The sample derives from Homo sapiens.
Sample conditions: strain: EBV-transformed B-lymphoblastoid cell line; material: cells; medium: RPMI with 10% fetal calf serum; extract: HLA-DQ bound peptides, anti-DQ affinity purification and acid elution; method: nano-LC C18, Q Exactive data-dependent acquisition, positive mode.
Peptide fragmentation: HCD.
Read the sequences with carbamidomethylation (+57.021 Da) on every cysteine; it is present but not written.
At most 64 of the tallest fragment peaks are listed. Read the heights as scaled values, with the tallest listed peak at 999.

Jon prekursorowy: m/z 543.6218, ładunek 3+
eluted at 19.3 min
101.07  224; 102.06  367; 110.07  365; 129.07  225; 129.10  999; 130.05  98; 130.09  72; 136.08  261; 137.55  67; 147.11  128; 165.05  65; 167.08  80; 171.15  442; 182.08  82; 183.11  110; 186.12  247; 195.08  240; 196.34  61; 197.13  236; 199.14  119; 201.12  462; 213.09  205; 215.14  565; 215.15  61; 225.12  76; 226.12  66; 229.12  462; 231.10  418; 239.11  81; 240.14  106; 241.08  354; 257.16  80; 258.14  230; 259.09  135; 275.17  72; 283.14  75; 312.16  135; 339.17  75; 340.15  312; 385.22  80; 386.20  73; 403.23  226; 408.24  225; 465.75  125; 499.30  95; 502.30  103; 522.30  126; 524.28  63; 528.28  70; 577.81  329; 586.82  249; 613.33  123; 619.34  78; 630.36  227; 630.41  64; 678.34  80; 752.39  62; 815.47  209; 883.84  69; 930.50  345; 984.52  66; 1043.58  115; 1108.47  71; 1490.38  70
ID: EEVVEIDGKQVQQK (confidence 99%)
PTMs: none; Calculated mass: 1627.8417 Da; Backbone bonds with an ion: 10 of 13; Protein match: Glycoprotein integral membrane protein 1 (GINM1, Q9NU53); Species: Homo sapiens; Precursor neutral mass: 1627.844 Da
Fragment ions: imm(Q) (101.07); a(1) (102.06); y(1)-H2O (129.10); y(1)-NH3 (130.09); y(1) (147.11); a(2) (231.10); b(2)-H2O (241.08); y(2)-H2O (257.16); y(2)-NH3 (258.14); b(2) (259.09); y(2) (275.17); b(3)-H2O (340.15); y(3)-H2O (385.22); y(3)-NH3 (386.20); y(3) (403.23); y(7) 2+ (408.24); y(8) 2+ (465.75); y(4) (502.30); y(9) 2+ (522.30); y(10)-H2O 2+ (577.81); y(10) 2+ (586.82); y(5)-NH3 (613.33); y(5) (630.36); y(7) (815.47); y(8) (930.50); y(9) (1043.58)